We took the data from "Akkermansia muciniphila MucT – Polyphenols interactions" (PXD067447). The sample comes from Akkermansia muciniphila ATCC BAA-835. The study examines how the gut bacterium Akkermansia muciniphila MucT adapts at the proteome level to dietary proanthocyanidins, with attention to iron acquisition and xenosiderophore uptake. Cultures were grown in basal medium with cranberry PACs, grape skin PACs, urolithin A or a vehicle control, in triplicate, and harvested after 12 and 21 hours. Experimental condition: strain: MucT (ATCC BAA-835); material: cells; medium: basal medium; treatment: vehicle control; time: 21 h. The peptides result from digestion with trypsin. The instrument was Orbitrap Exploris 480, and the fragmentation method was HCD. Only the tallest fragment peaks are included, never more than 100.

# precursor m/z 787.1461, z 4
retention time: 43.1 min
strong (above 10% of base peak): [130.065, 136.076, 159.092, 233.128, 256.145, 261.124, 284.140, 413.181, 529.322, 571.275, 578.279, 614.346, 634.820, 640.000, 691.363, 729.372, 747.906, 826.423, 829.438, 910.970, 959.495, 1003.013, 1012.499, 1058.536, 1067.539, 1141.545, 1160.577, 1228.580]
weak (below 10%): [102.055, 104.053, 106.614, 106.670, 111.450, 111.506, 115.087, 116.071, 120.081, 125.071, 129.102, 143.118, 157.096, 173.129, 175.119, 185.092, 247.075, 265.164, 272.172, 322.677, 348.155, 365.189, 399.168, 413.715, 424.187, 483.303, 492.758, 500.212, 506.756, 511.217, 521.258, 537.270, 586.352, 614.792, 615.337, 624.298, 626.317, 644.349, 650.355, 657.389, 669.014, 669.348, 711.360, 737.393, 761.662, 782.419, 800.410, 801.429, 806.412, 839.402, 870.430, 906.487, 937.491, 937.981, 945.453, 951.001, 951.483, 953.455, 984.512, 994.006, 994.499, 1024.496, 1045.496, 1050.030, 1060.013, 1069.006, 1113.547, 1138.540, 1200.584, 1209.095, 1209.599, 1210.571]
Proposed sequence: GRVGLMDPWESPYYIILNANPDDRTPR
Est. probability: 0.99
PTMs: none; Formula: C140H213N39O42S; Calculated monoisotopic mass: 3144.5451 Da; Error: +3.2 ppm; Matched intensity: 87%; Backbone bonds with an ion: 18 of 26; Protein match: Prepilin-type N-terminal cleavage/methylation domain-containing protein (Amuc_0745, B2UQ46); Species: Akkermansia muciniphila; Residues whose order the peaks leave open: G1-L5, A19-D22, R24-T25
Peak labels:
959.495: y16++
729.372: b7+
1003.013: y17++
1067.539: y18++
829.438: y14++
691.363: y12++
747.906: y13++
159.092: immonium W
634.820: y11++
910.970: y15++
826.423: b8+
284.140: int. PW
1012.499: b9+
578.279: y10++
614.346: b6+
1141.545: b10+
256.145: int. PW-CO
529.322: y4+
1228.580: b11+
1058.536: y18-H2O++
1160.577: y19++
571.275: b10++
261.124: int. PY
136.076: immonium Y
640.000: y16+++
413.181: int. PWE
233.128: int. PY-CO
644.349: y5+
1209.599: y20++ iso1
424.187: int. PYY
129.102: int. VG-CO
483.303: b5+
104.053: immonium M
413.715: b8++
614.792: b11++
506.756: b9++
102.055: immonium E
984.512: a9+
711.360: b7-H2O+
185.092: int. SP
1209.095: y20++
839.402: y7-NH3+
1210.571: b11-H2O+
537.270: int. PYYI
500.212: int. PWES
1200.584: y20-NH3++
994.499: b9-H2O+
365.189: b7++
521.258: y9++
669.348: y17+++ iso1
322.677: y5++
586.352: a6+
247.075: int. MD
348.155: int. SPY
265.164: y4++
272.172: y2+
511.217: int. SPYY
994.006: y17-H2O++
399.168: int. DPW
175.119: y1+
1113.547: a10+
650.355: int. PYYII
157.096: int. VG
669.014: y17+++